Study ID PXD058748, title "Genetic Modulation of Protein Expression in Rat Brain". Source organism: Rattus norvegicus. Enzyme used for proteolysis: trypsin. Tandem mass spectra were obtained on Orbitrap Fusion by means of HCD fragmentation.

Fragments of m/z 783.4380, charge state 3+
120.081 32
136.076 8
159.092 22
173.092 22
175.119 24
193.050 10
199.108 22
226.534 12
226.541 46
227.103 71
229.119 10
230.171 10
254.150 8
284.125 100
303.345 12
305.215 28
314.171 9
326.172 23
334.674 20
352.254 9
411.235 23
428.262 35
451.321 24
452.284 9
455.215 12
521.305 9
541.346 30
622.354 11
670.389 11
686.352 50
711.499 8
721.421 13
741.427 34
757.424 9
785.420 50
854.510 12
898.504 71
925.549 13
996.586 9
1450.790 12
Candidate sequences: {"[TMTpro]-FSM[Oxidation]VLPEVEAALAEIPGVR": 0.99}
Elemental formula: C100[13C]7H175N23[15N]2O31S; Calculated mass: 2347.2782 Da; Precursor error: +5.9 ppm; Explained intensity: 68%; Backbone bonds with an ion: 12 of 18; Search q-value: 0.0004; Order not fixed by the main ion series: S2-M3, P6-E9, P16-V18
Assignments:
175.119 y1
428.262 y4
541.346 y5
670.389 y6
741.427 y7
854.510 y8
925.549 y9
996.586 y10
1450.790 y14
452.284 b1
686.352 b3
785.420 b4
898.504 b5
411.235 y4-NH3
521.305 b2-H2O
622.354 b3-CH4SO
721.421 b4-CH4SO
757.424 a4
199.108 int PE-CO
227.103 int PE
229.119 int EV
254.150 int PGV
314.171 int LAE
326.172 int PEV
455.215 int PEVE
120.081 immonium F
305.215 whole tag